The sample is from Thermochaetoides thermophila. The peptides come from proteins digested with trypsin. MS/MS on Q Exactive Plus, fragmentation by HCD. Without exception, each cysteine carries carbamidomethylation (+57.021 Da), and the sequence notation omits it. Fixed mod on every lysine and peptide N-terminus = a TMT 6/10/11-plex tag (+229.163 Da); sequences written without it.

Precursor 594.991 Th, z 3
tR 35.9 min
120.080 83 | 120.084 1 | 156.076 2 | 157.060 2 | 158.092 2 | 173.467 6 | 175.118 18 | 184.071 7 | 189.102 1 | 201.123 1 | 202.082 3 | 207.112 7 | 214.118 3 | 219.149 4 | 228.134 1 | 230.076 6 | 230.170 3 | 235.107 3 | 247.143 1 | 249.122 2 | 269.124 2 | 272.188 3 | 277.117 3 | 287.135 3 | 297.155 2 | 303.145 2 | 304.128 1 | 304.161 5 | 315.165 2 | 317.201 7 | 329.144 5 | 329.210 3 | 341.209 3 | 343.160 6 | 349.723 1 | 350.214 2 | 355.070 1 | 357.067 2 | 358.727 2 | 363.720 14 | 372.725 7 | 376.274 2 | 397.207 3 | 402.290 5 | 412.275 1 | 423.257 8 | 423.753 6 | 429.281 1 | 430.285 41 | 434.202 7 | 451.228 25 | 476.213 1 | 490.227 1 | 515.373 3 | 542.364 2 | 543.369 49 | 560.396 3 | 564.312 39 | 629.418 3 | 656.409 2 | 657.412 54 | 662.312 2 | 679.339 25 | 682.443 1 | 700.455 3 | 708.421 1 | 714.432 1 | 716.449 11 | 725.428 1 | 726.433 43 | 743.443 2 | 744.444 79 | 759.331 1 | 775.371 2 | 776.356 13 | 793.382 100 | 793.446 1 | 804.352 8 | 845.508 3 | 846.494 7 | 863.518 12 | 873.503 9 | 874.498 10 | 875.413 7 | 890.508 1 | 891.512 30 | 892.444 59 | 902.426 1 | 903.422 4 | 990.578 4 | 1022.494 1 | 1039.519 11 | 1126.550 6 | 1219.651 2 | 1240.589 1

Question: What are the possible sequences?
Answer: SILNSFVNDIFER
Match probability: 0.99

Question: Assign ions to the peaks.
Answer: 175.118 (y1); 304.161 (y2); 451.228 (y3); 564.312 (y4); 679.339 (y5); 793.382 (y6); 892.444 (y7); 1039.519 (y8); 1126.550 (y9); 1240.589 (y10); 317.201 (b1); 430.285 (b2); 543.369 (b3); 657.412 (b4); 744.444 (b5); 891.512 (b6); 990.578 (b7); 1219.651 (b9); 158.092 (y1-NH3); 287.135 (y2-NH3); 434.202 (y3-NH3); 662.312 (y5-NH3); 775.371 (y6-H2O); 776.356 (y6-NH3); 1022.494 (y8-NH3); 412.275 (b2-H2O); 726.433 (b5-H2O); 873.503 (b6-H2O); 402.290 (a2); 515.373 (a3); 629.418 (a4); 716.449 (a5); 863.518 (a6); 184.071 (internal NS-H2O); 202.082 (internal NS); 207.112 (internal SF-CO); 214.118 (internal VN); 219.149 (internal FV-CO); 228.134 (internal LN); 230.076 (internal ND); 235.107 (internal SF); 247.143 (internal FV); 249.122 (internal FE-CO); 277.117 (internal FE); 297.155 (internal LNS-H2O); 315.165 (internal LNS); 329.144 (internal VND); 343.160 (internal NDI); 476.213 (internal FVND); 490.227 (internal NDIF); 120.080 (immonium F); 230.170 (whole tag)

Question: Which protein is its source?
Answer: Histone H2B (CTHT_0048210, G0SAY2, Chaetomium thermophilum), residues 74 to 86.

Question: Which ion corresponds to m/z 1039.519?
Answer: mz=1039.519; ion=y8; description=the last 8 residues (FVNDIFER), charge 1+